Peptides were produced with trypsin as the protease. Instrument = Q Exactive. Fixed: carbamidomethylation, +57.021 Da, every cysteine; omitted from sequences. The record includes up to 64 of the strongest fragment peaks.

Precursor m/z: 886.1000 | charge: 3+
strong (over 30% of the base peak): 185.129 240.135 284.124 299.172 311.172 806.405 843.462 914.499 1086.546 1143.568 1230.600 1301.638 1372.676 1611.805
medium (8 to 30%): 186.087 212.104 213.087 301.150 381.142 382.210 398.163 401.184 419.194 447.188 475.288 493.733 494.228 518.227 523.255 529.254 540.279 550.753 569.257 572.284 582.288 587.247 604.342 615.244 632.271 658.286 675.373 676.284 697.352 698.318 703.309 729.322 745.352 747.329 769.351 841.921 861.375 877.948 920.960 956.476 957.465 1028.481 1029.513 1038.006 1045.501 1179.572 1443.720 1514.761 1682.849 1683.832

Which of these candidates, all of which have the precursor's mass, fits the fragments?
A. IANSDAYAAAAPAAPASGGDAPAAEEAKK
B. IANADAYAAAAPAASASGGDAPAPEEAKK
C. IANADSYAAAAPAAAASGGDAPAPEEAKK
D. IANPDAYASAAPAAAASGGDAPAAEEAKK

Answer: D

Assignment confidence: 0.99
Fragment ions: 185.129 (b2), 186.087 (int(AN)), 212.104 (int(NP)), 213.087 (int(PD)), 240.135 (int(AAP)), 284.124 (int(PDA)), 299.172 (b3), 301.150 (int(ASAA)), 311.172 (int(AAPA)), 382.210 (int(PAAAA)), 447.188 (int(PDAY)), 475.288 (y4), 494.228 (b5-NH3), 518.227 (int(PDAYA)), 569.257 (int(PAAEEA)), 572.284 (y12++), 582.288 (b6), 675.373 (y6), 745.352 (b7), 806.405 (y18++), 841.921 (y19++), 843.462 (y8), 914.499 (y9), 920.960 (y21++), 956.476 (y22++), 1028.481 (b11-NH3), 1029.513 (y10), 1038.006 (y23++), 1045.501 (b11), 1086.546 (y11), 1143.568 (y12), 1179.572 (y26++), 1230.600 (y13), 1301.638 (y14), 1372.676 (y15), 1443.720 (y16), 1514.761 (y17), 1611.805 (y18), 1682.849 (y19)